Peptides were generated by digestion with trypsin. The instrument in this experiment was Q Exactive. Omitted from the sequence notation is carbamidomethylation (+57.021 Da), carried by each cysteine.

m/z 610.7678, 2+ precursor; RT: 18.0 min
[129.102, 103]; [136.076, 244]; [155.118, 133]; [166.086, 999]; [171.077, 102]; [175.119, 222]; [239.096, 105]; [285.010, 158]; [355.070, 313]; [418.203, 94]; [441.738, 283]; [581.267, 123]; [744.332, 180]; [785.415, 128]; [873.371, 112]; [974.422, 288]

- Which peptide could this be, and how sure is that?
  VM(ox)TEYYNER (99%)

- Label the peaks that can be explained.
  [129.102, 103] unassigned; [136.076, 244] imm(Y); [155.118, 133] unassigned; [166.086, 999] unassigned; [171.077, 102] unassigned; [175.119, 222] y1; [239.096, 105] unassigned; [285.010, 158] unassigned; [355.070, 313] unassigned; [418.203, 94] y3; [441.738, 283] unassigned; [581.267, 123] y4; [744.332, 180] y5; [785.415, 128] unassigned; [873.371, 112] y6; [974.422, 288] y7

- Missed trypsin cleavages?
  Zero.

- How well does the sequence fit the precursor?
  Using the theoretical m/z of 610.7662, one obtains an error of +2.5 ppm.

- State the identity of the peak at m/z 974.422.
  The ion y7 gives the peak at m/z 974.422; it corresponds to the last 7 residues (TEYYNER), charge 1+.

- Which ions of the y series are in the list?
  y1, y3, y4, y5, y6 and y7.